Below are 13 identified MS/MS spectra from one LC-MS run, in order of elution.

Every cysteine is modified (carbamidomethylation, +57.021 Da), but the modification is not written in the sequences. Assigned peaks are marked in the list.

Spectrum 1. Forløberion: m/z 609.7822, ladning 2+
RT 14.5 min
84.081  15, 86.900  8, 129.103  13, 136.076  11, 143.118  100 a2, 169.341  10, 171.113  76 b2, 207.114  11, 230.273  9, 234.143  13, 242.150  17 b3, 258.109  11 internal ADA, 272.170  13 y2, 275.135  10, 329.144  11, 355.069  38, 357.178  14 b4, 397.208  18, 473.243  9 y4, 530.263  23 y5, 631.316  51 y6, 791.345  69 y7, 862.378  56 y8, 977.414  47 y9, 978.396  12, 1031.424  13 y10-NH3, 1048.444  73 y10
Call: AVADACTGSNPR (0.99)
Intensity explained: 76%; Observed mass: 1217.550 Da

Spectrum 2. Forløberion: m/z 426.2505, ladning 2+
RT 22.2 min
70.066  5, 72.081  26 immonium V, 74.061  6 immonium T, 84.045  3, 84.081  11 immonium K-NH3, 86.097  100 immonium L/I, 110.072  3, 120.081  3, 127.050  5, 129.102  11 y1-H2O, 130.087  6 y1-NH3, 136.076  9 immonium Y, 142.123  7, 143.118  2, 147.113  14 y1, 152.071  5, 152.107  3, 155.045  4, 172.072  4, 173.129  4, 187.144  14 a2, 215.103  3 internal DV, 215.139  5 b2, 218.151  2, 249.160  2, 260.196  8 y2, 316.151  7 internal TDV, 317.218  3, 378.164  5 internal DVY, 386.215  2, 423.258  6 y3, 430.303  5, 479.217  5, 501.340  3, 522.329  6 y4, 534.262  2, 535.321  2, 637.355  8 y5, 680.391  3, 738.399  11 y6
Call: LTDVYIK (0.90)
Intensity explained: 77%; Observed mass: 850.486 Da

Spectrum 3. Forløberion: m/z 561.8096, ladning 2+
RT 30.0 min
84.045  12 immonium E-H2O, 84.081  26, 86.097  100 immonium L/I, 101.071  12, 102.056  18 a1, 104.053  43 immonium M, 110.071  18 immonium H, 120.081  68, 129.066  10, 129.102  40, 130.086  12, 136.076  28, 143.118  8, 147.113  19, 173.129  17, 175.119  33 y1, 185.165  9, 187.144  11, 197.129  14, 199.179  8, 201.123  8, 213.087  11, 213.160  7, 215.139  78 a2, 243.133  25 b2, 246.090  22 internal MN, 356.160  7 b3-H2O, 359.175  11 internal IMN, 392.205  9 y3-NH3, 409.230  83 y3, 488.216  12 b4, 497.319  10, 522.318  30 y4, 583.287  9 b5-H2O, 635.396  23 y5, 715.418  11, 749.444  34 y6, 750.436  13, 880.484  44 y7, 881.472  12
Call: EIMNIIPHR (0.99)
Intensity explained: 63%; Observed mass: 1121.605 Da

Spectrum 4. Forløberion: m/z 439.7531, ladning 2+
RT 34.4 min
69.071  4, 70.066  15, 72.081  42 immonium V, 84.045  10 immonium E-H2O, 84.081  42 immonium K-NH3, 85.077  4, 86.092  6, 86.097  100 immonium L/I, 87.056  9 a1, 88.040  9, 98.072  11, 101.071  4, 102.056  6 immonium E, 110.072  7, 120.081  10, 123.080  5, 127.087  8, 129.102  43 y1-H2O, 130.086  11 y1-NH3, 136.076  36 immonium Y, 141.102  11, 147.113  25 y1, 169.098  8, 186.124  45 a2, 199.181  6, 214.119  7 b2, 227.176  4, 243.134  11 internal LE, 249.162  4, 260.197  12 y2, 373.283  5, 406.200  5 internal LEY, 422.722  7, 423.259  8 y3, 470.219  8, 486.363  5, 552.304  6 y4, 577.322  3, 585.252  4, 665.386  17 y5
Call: NVLEYLK (0.99)
Intensity explained: 74%; Observed mass: 877.492 Da

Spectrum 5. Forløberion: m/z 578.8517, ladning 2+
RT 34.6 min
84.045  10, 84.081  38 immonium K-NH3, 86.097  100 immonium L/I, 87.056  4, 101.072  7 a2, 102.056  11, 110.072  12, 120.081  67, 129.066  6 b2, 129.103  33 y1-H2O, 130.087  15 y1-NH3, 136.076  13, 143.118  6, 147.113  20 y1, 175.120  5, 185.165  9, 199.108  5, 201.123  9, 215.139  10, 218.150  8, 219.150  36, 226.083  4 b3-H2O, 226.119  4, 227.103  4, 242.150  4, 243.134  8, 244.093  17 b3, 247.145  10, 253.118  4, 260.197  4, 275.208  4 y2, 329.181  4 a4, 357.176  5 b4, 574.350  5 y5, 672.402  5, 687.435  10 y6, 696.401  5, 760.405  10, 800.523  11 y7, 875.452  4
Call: AGDILLDAIKK (0.99)
Intensity explained: 51%; Observed mass: 1155.689 Da

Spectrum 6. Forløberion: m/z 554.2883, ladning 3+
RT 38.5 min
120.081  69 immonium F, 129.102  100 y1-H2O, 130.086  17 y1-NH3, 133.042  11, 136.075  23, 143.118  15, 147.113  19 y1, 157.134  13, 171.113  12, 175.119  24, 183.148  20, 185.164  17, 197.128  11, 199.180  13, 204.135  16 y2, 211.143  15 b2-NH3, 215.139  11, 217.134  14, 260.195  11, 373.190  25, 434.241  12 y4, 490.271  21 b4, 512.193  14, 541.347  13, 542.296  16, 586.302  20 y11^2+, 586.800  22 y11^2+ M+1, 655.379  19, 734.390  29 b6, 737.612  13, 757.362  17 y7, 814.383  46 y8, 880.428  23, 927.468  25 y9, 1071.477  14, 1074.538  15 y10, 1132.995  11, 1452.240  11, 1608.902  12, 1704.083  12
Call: KVDFPFIGGHEMVGK (0.99)
Intensity explained: 54%; Observed mass: 1659.843 Da

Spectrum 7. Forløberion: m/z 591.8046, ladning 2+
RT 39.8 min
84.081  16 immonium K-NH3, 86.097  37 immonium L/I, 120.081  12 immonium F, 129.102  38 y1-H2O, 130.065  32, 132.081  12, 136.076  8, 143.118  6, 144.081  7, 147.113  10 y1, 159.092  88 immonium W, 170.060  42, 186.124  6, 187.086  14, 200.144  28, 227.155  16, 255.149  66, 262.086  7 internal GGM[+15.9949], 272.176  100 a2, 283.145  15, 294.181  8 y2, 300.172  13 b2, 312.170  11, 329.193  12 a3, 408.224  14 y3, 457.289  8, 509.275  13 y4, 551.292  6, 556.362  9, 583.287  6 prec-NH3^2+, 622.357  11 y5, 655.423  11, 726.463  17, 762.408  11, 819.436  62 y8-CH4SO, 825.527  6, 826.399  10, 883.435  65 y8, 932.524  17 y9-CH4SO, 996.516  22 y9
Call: WLGGM[+15.9949]LTNFK (0.99)
Intensity explained: 62%; Observed mass: 1181.595 Da
Probably co-isolated: GKGNLEYWVAVVKPGR, charge 3, m/z 591.67; its peaks: 186.124 [b2], 457.289 [y4], 655.423 [y6], 726.463 [y7], 825.527 [y8]

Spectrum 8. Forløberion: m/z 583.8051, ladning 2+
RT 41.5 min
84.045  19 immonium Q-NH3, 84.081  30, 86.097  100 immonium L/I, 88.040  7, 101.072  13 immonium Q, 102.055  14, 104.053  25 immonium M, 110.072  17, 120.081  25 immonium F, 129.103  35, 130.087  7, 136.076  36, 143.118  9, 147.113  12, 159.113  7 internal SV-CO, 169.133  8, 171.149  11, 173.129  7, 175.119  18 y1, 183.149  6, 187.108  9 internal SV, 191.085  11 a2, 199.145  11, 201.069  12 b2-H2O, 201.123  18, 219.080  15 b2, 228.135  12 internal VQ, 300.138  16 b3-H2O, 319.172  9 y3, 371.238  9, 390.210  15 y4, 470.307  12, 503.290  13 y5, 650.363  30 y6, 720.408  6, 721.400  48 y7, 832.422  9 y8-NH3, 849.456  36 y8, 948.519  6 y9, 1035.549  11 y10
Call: MSVQAFLAGSR (0.99)
Intensity explained: 64%; Observed mass: 1165.596 Da

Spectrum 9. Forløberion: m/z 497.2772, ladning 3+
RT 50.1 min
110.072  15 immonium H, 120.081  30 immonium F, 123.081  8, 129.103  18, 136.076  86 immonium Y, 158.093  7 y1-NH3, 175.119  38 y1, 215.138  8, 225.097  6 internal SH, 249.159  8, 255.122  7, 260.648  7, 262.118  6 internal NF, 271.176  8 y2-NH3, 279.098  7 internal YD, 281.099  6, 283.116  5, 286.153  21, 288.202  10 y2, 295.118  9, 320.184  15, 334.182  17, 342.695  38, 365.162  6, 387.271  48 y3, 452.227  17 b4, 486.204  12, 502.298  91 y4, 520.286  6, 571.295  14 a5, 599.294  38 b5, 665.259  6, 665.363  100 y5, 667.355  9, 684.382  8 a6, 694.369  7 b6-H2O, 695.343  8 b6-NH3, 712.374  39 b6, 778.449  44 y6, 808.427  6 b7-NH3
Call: LSHNFLLYDVLR (0.99)
Intensity explained: 75%; Observed mass: 1488.810 Da

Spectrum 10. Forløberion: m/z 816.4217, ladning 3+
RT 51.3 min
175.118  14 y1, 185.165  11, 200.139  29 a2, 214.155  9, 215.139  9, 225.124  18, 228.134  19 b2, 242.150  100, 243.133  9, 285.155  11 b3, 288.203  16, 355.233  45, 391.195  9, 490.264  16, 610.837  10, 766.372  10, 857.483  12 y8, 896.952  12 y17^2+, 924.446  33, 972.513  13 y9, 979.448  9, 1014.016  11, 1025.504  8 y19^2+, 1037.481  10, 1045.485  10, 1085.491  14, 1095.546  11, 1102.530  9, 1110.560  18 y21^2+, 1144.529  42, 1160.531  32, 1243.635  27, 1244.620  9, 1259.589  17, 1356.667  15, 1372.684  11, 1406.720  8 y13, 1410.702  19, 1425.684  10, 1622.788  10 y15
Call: NIGIEQAVSEYTGLDADSPIAKR (0.90)
Intensity explained: 22%; Observed mass: 2446.243 Da

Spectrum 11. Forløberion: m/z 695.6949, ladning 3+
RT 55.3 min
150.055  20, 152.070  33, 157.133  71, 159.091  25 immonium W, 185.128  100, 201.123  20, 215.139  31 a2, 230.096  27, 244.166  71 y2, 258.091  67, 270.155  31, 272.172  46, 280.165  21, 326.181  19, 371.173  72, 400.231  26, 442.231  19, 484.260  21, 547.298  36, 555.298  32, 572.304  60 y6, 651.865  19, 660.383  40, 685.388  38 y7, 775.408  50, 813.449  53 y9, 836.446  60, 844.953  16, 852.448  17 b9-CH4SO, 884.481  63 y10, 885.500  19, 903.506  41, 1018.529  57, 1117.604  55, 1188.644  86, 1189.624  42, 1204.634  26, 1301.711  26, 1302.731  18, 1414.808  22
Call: ELGVTPM[+15.9949]ATWVAGALGGVDPK (0.90)
Intensity explained: 22%; Observed mass: 2084.063 Da

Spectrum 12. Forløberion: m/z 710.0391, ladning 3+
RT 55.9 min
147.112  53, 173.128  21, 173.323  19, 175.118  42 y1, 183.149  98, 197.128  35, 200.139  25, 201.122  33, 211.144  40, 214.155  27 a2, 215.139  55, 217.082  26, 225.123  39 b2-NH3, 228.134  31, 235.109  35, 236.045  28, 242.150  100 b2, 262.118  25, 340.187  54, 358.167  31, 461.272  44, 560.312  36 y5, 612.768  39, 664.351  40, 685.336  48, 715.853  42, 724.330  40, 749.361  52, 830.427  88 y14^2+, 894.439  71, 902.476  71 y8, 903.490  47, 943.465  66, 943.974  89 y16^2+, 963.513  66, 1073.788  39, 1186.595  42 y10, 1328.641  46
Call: LQNIM[+15.9949]VNIFHNLDDAAKR (0.90)
Intensity explained: 30%; Observed mass: 2127.095 Da

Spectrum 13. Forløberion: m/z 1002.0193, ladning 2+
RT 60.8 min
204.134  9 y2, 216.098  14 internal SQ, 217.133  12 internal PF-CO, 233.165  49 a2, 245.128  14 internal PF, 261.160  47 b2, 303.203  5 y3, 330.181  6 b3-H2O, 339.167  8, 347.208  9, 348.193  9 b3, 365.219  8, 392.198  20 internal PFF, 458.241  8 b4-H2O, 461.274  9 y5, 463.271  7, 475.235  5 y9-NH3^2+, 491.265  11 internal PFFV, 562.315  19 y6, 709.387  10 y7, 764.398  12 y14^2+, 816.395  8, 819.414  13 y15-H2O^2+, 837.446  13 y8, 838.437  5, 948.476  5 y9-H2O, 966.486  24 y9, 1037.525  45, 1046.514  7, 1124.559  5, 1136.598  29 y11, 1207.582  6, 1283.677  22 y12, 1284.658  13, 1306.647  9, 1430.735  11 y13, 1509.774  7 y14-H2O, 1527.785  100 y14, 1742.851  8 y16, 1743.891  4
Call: FLSQPFFVAEQFTGTVGK (0.99)
Intensity explained: 79%; Observed mass: 2002.024 Da

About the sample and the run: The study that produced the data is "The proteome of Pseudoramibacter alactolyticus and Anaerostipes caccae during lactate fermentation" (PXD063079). The study covers Anaerostipes caccae and Pseudoramibacter alactolyticus. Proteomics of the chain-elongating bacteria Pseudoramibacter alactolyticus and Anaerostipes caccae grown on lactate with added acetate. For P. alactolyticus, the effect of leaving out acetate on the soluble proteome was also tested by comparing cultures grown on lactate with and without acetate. Sample conditions: material: cells; time: mid-exponential phase. The protease here was trypsin. Run on Q Exactive, fragmented with HCD.